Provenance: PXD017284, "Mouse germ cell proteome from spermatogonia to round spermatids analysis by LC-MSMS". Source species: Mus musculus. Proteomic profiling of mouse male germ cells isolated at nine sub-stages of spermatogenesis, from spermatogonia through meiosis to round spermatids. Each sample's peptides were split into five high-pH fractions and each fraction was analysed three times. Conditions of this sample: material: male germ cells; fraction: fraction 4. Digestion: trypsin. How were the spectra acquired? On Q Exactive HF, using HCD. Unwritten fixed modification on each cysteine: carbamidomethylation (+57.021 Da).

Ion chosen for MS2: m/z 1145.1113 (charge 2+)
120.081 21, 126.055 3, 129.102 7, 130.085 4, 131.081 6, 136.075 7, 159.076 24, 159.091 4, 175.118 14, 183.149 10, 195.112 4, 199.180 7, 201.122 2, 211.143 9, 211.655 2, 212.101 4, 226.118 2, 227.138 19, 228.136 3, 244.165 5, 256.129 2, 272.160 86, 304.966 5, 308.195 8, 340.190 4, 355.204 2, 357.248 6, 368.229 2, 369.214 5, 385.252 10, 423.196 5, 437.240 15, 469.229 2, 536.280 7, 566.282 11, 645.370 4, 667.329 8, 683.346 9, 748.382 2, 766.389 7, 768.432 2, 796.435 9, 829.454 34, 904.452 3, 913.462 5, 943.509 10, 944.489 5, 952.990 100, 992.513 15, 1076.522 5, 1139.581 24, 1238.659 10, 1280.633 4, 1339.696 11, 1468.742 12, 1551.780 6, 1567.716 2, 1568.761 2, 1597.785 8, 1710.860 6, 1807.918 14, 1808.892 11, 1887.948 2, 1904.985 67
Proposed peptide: SALIPPLEETVFYPSPYPIR
How sure: 99%
Mods: none
Calculated monoisotopic mass: 2288.2093 Da
Protein match: Presenilin-associated rhomboid-like protein, mitochondrial (Parl, Q5XJY4)
Location: 75-94
Order taken from the database: S1-A2, P14-S15, P16-Y17, P18-I19
Fragment matches: 120.081 is Imm-F | 131.081 is a2 | 136.075 is Imm-Y | 159.076 is b2 | 175.118 is y1 | 183.149 is int(IP-CO) | 195.112 is int(PP) | 201.122 is int(TV) | 211.143 is int(IP) | 244.165 is a3 | 272.160 is b3 | 308.195 is int(IPP) | 368.229 is y3-NH3 | 437.240 is int(PPLE) | 469.229 is int(PLEE) | 566.282 is int(PPLEE) | 645.370 is y5 | 667.329 is int(PPLEET) | 829.454 is y7 | 904.452 is y15^2 | 944.489 is y16-NH3^2 | 952.990 is y16^2 | 992.513 is y8 | 1139.581 is y9 | 1238.659 is y10 | 1339.696 is y11 | 1468.742 is y12 | 1597.785 is y13 | 1710.860 is y14 | 1807.918 is y15 | 1887.948 is y16-NH3 | 1904.985 is b17